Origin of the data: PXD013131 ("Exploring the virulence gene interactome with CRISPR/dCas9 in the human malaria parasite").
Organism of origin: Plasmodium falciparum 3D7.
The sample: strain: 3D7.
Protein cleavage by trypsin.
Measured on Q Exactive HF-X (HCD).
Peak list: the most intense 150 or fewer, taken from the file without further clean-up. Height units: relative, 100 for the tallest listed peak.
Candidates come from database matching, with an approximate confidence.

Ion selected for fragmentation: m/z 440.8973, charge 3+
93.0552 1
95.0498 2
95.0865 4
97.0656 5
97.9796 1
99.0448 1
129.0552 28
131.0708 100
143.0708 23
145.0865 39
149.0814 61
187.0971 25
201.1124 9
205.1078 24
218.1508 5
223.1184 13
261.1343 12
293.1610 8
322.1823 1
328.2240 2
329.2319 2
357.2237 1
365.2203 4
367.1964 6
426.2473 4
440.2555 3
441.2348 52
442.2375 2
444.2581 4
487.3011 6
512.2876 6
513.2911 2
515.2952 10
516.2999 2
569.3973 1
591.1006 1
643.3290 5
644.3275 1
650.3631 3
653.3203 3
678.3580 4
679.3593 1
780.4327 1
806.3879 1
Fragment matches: 218.1508 y2, 329.2319 a3, 357.2237 b3, 365.2203 y3, 426.2473 b4-H2O, 444.2581 b4, 487.3011 a5, 512.2876 y4, 513.2911 y4 isotope, 515.2952 b5, 516.2999 b5 isotope, 643.3290 y5, 644.3275 y5 isotope, 650.3631 a6, 678.3580 b6, 679.3593 b6 isotope, 806.3879 y6
First choice: RSLSAYMFFAK
Reliability: 90%
Runners-up: none close
Calculated monoisotopic mass: 1319.6696 Da
Precursor error: +0.3 ppm
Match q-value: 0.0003
Observed mass: 1319.670 Da
Order not shown by the fragments: R1-L3, A10-K11